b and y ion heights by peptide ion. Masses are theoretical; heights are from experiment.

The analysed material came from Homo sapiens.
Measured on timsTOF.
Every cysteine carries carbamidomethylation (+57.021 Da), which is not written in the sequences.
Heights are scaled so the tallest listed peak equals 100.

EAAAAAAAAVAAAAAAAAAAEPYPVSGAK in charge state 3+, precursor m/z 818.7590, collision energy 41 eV
362.203:42 (y4)
556.273:53 (b7)
558.325:56 (y6)
627.310:36 (b8)
698.347:43 (b9)
721.388:100 (y7)
818.441:27 (y8)
947.483:40 (y9)
1018.520:40 (y10)
1089.557:52 (y11)
1160.595:52 (y12)
1231.632:60 (y13)

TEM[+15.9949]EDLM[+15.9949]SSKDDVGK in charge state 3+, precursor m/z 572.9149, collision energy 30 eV
204.134:32 (y2)
231.098:18 (b2)
303.203:30 (y3)
374.695:30 (y7^2+)
378.133:51 (b3)
418.211:41 (y8^2+)
418.230:28 (y4)
507.176:14 (b4)
533.257:35 (y5)
548.271:26 (y10^2+)
605.785:31 (y11^2+)
622.203:23 (b5)
661.352:21 (y6)
670.306:65 (y12^2+)
707.771:44 (b12^2+)
735.287:26 (b6)
743.824:100 (y13^2+)
748.384:29 (y7)
808.345:39 (y14^2+)
835.416:14 (y8)
882.322:32 (b7)
982.451:19 (y9)
1095.535:17 (y10)
1210.562:13 (y11)
1339.605:14 (y12)

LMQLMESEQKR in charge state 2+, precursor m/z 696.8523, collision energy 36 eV
373.190:35 (b3)
431.272:50 (y3)
486.274:26 (b4)
560.315:16 (y4)
617.315:63 (b5)
647.347:44 (y5)
776.390:36 (y6)
907.430:100 (y7)
1020.514:46 (y8)
1148.573:72 (y9)

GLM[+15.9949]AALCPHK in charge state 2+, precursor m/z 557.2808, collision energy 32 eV
284.172:27 (y2)
318.148:47 (b3)
381.224:27 (y3)
389.185:100 (b4)
460.222:44 (b5)
541.255:72 (y4)
573.307:32 (b6)
654.339:33 (y5)
725.376:54 (y6)
733.337:22 (b7)
796.413:36 (y7)
943.449:26 (y8)
967.449:26 (b9)

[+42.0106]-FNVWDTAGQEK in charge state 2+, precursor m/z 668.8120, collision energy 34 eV
276.155:28 (y2)
304.129:49 (b2)
403.198:39 (b3)
404.214:22 (y3)
461.235:46 (y4)
532.273:23 (y5)
589.277:31 (b4)
633.320:66 (y6)
704.304:14 (b5)
748.347:47 (y7)
876.389:13 (b7)
933.410:25 (b8)
934.427:100 (y8)
1033.495:48 (y9)
1147.538:10 (y10)
1190.511:19 (b10)

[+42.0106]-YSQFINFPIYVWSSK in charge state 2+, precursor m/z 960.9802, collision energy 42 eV
321.177:75 (y3)
421.172:100 (b3)
507.256:66 (y4)
568.240:50 (b4)
606.325:61 (y5)
681.324:65 (b5)
769.388:51 (y6)
795.367:55 (b6)
882.472:41 (y7)
942.436:27 (b7)
979.525:72 (y8)
1126.593:62 (y9)
1240.636:40 (y10)
1353.720:50 (y11)
1500.789:42 (y12)

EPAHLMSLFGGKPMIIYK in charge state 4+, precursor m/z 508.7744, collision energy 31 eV
310.176:54 (y2)
382.722:59 (y6^2+)
423.260:28 (y3)
435.199:27 (b4)
503.791:33 (y9^2+)
536.344:34 (y4)
542.268:24 (b10^2+)
548.283:37 (b5)
577.326:70 (y10^2+)
667.385:36 (y5)
679.323:18 (b6)
764.438:100 (y6)
766.355:44 (b7)
949.554:52 (y8)
1006.575:11 (y9)
1083.529:18 (b10)
1153.644:19 (y10)

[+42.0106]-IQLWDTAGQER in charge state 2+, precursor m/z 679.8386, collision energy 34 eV
284.160:54 (b2)
397.245:72 (b3)
489.242:66 (y4)
560.279:56 (y5)
583.324:35 (b4)
661.326:70 (y6)
698.351:26 (b5)
776.353:92 (y7)
799.398:58 (b6)
870.436:44 (b7)
962.433:100 (y8)
1075.517:26 (y9)
1203.575:35 (y10)

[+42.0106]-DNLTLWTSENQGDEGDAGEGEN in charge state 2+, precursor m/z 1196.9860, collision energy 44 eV
319.125:87 (y3)
385.172:81 (b3)
448.167:100 (y4)
486.219:73 (b4)
505.189:70 (y5)
576.226:25 (y6)
599.304:98 (b5)
691.253:67 (y7)
748.274:84 (y8)
785.383:55 (b6)
877.317:52 (y9)
886.430:18 (b7)
992.344:39 (y10)
1049.365:83 (y11)
1102.505:32 (b9)
1177.424:68 (y12)
1216.548:60 (b10)
1291.467:22 (y13)
1344.607:67 (b11)
1401.628:61 (b12)
1420.510:43 (y14)
1507.542:48 (y15)
1608.589:36 (y16)
1645.698:30 (b14)